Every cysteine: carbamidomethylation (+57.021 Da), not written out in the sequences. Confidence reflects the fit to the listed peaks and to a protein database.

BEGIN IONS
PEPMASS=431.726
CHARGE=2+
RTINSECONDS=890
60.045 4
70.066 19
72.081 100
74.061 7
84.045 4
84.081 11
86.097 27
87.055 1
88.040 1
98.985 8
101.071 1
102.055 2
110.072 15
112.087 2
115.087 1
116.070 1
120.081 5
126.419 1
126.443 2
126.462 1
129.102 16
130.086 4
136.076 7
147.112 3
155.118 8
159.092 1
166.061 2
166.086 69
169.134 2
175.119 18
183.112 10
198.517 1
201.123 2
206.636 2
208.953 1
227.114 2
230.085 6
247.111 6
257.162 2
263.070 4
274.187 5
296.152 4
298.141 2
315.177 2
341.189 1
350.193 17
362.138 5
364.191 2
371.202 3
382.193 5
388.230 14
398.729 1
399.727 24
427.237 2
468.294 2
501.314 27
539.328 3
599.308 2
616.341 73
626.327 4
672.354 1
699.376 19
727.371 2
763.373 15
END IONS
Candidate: VM[+15.9949]DLNVR
Reliability: confident, 99%
Calculated monoisotopic mass: 861.4378 Da
Share of listed intensity explained: 62%
Cleavages seen: 6 of 6
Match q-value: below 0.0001
Protein's organism: Sordaria macrospora
Residues whose order the peaks leave open: none
Marked peaks: {"imm. V": 72.081, "imm. L/I": 86.097, "imm. N": 87.055, "imm. D": 88.040, "imm. R-17": 112.087, "y1": 175.119, "b2-64": 183.112, "b2": 247.111, "y2-17": 257.162, "int. M[+15.9949]D": 263.070, "y2": 274.187, "b3-64": 298.141, "y6-64^2": 350.193, "b3": 362.138, "y3-17": 371.202, "y6^2": 382.193, "y3": 388.230, "parent-64^2": 399.727, "y4": 501.314, "y5-17": 599.308, "y5": 616.341, "y6-64": 699.376, "y6": 763.373}

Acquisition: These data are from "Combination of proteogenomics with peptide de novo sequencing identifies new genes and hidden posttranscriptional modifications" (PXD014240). Material from Sordaria macrospora was analysed. Sample conditions: strain: R19027 (wild type); genotype: wild type; genome: PRJNA391581; material: mycelium; time: 7 days; medium: BMM liquid medium; method: trypsin digestion, pH 8. Digestion of the proteins employed trypsin.